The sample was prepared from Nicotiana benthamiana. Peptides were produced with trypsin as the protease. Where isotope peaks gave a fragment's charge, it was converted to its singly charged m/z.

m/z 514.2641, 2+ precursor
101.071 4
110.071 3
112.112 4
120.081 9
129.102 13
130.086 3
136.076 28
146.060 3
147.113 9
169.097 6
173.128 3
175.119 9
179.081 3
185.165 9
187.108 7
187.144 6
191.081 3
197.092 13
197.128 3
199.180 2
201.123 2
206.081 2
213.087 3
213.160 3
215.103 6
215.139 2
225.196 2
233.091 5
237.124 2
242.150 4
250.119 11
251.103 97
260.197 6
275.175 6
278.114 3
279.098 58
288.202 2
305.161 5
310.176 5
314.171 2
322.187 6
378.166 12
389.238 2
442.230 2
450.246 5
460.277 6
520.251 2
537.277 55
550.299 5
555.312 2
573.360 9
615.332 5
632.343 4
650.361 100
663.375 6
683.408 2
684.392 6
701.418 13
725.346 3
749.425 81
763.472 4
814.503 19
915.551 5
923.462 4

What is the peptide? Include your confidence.
DYVLSQFR (99%)

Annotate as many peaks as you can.
m/z 101.071: Imm-Q
m/z 120.081: Imm-F
m/z 136.076: Imm-Y
m/z 173.128: int. LS-CO
m/z 175.119: y1
m/z 185.165: int. VL-CO
m/z 201.123: int. LS
m/z 213.160: int. VL
m/z 251.103: a2
m/z 279.098: b2
m/z 305.161: y2-NH3
m/z 322.187: y2
m/z 378.166: b3
m/z 450.246: y3
m/z 520.251: y4-NH3
m/z 537.277: y4
m/z 650.361: y5
m/z 749.425: y6

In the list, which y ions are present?
y1, y2, y3, y4, y5 and y6.

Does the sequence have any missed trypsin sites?
No missed cleavages.